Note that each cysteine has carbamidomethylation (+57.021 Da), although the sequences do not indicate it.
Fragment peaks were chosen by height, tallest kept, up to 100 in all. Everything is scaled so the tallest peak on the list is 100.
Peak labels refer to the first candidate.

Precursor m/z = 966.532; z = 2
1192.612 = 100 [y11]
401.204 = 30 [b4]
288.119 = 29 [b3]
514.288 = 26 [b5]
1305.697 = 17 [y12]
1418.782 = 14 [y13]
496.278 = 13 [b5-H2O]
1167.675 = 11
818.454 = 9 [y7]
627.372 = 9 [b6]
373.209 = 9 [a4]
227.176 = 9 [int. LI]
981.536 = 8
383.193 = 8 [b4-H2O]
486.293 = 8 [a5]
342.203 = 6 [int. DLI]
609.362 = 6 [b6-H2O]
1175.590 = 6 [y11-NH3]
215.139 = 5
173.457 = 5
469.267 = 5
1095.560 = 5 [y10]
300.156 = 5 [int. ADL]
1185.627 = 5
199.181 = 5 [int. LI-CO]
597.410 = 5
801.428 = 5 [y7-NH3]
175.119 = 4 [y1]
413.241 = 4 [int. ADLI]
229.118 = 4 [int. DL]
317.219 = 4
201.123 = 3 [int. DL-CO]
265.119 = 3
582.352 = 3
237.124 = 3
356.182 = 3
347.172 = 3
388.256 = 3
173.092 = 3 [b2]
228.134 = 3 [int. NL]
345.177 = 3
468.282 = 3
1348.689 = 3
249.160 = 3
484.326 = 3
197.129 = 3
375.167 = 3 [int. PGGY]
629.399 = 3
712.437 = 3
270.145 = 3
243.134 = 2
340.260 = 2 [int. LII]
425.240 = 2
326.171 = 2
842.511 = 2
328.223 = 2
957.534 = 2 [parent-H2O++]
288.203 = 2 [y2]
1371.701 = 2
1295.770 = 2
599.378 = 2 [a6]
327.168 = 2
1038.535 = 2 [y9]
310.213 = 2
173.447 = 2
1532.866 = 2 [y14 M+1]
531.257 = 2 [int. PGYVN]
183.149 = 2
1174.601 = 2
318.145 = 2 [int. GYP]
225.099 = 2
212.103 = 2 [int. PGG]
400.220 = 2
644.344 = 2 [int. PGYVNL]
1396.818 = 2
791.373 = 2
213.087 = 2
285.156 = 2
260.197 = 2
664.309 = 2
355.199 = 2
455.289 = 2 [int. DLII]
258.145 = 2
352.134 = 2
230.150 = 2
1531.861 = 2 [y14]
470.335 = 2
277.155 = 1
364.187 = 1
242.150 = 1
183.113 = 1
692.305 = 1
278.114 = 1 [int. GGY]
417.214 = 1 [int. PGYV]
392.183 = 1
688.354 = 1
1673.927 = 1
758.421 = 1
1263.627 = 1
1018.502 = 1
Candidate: TADLIIIPGGYPGYVNLR
Conf.: almost certain, 99%
Lower-ranked matches: none close
Modifications: none; Monoisotopic mass: 1931.0516 Da; Bonds covered: 11 of 17; Protein: DJ-1 family protein (HMPREF0397_0950, D5RCL5); Measured neutral mass: 1931.049 Da
Another precursor seems to contribute: ELLTEYGFPGDDIPVIR, 2+, precursor 967.50. Ions: b2 243.134, y4 484.326, y5 597.410, y6 712.437, y9 981.536, y11 1185.627, y12 1348.689

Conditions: Species sampled: Fusobacterium nucleatum subsp. nucleatum ATCC 23726. The sample: strain: ATCC 23726; material: cells; genome: NZ_CP028109.1. The protein sample was treated with trypsin for digestion. These are HCD spectra acquired on Orbitrap Fusion.